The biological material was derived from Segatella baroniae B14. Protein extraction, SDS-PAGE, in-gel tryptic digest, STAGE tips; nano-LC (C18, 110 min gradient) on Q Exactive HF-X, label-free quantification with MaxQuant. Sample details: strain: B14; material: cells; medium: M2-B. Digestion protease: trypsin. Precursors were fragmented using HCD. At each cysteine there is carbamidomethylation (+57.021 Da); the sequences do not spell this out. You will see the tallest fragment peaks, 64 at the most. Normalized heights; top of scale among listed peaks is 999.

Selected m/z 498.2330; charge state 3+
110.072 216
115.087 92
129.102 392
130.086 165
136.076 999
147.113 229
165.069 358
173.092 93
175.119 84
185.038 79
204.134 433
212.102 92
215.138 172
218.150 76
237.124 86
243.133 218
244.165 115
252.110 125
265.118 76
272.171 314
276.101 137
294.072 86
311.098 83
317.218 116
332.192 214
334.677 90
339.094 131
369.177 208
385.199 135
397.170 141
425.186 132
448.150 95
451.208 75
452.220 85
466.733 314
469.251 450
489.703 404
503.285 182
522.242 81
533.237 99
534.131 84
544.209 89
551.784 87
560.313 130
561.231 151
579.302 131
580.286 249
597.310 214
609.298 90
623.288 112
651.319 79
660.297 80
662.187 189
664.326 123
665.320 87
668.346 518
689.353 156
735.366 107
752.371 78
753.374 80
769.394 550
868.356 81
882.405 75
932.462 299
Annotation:
- 110.072: imm(H)
- 129.102: y1-H2O
- 130.086: y1-NH3
- 136.076: imm(Y)
- 147.113: y1
- 173.092: internal TA
- 212.102: b2-CH4SO
- 218.150: y2
- 237.124: internal YT-CO
- 252.110: internal HN
- 265.118: internal YT
- 276.101: b2
- 332.192: y3
- 334.677: y6^2+
- 385.199: y7^2+
- 448.150: b4
- 452.220: y4-NH3
- 466.733: y8^2+
- 469.251: y4
- 533.237: a5
- 544.209: b5-NH3
- 551.784: y10^2+
- 561.231: b5
- 580.286: y5-NH3
- 597.310: y5
- 609.298: y11^2+
- 651.319: y6-NH3
- 660.297: b6-CH4SO
- 664.326: y12-H2O^2+
- 668.346: y6
- 752.371: y7-NH3
- 769.394: y7
- 932.462: y8
Sequence: M[Oxidation]QN[Deamidated]GIYTAQHNAK (very high, 99%)
Elemental formula: C62H97N19O22S; Explained intensity: 59%; Protein match: YhcH/YjgK/YiaL family protein (PBR_1061, D8DSU2); Precursor neutral mass: 1491.677 Da; Residues the ladder does not order: M1-Q2